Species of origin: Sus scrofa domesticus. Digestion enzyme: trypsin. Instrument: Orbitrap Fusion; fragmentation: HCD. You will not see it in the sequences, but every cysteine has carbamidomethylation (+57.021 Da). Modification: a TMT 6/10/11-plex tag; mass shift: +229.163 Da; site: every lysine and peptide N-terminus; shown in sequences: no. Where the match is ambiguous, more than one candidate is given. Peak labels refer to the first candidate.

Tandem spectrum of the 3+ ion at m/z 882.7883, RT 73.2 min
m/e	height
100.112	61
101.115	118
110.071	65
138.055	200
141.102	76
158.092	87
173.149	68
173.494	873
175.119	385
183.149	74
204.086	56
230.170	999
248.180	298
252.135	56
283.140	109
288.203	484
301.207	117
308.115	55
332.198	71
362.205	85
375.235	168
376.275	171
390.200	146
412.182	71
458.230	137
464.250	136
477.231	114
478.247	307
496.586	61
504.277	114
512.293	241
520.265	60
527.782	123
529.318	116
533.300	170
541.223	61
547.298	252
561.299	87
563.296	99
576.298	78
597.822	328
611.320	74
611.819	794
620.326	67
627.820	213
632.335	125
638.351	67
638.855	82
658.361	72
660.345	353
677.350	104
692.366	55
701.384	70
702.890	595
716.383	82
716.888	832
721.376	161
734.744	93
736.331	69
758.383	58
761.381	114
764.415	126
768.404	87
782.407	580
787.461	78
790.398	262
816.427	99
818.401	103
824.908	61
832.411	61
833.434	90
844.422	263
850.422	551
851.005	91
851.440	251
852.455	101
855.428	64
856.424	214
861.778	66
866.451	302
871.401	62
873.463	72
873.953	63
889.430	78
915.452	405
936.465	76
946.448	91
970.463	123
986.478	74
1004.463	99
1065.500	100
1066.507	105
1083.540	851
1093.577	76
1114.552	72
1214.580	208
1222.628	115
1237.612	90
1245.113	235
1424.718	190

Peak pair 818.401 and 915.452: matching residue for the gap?
The residue matching the gap of 97.051 is proline (P), residue mass 97.053.

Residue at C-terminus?
That is arginine (R).

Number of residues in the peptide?
Peptide length = 19 residues.

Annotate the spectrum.
- 175.119: y(1)+
- 375.235: y(3)+
- 504.277: y(4)+
- 761.381: y(6)+
- 818.401: y(7)+
- 915.452: y(8)+
- 458.230: y(8)++
- 1083.540: y(10)+
- 1214.580: y(11)+
- 1424.718: y(13)+
- 390.200: b(1)+
- 477.231: b(2)+
- 576.298: b(3)+
- 736.331: b(4)+
- 547.298: b(5)++
- 1222.628: b(6)+
- 611.819: b(6)++
- 660.345: b(7)++
- 716.888: b(8)++
- 782.407: b(9)++
- 866.451: b(11)++
- 158.092: y(1)-NH3+
- 1066.507: y(10)-NH3+
- 362.205: a(1)+
- 283.140: PGQ internal
- 412.182: PGQE internal
- 541.223: PGQEE internal
- 230.170: cleaved tag

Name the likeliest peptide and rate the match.
CSVCKEPIMPAPGQEETVR (confidence 0.98)

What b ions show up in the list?
b1, b2, b3, b4, b5, b6, b7, b8, b9 and b11.

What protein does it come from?
Zyxin (LPP, I3LUY1), residues 539 to 557; the same sequence is also encoded elsewhere (other genes: 5).